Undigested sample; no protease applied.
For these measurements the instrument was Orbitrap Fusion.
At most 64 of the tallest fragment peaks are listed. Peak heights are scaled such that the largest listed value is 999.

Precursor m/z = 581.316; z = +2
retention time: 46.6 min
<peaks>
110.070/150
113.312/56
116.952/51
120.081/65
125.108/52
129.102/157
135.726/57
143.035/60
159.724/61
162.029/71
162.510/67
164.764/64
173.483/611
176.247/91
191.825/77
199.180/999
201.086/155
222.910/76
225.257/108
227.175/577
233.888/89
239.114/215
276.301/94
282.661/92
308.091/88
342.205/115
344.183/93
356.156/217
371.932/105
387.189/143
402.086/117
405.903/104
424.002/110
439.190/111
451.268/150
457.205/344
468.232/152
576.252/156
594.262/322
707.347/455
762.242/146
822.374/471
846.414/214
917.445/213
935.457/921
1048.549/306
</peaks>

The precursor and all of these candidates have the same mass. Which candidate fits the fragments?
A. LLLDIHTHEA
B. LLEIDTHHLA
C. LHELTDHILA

A = LLLDIHTHEA.

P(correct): 99%
Fragment matches: 199.180 is a2, 935.457 is y8, 227.175 is b2, 822.374 is y7, 707.347 is y6, 457.205 is y4, 594.262 is y5, 1048.549 is y9, 356.156 is y3, 239.114 is int. HT, 917.445 is y8-H2O, 576.252 is y5-H2O, 201.086 is y2-H2O, 468.232 is y8(2+), 110.070 is imm(H), 439.190 is y4-H2O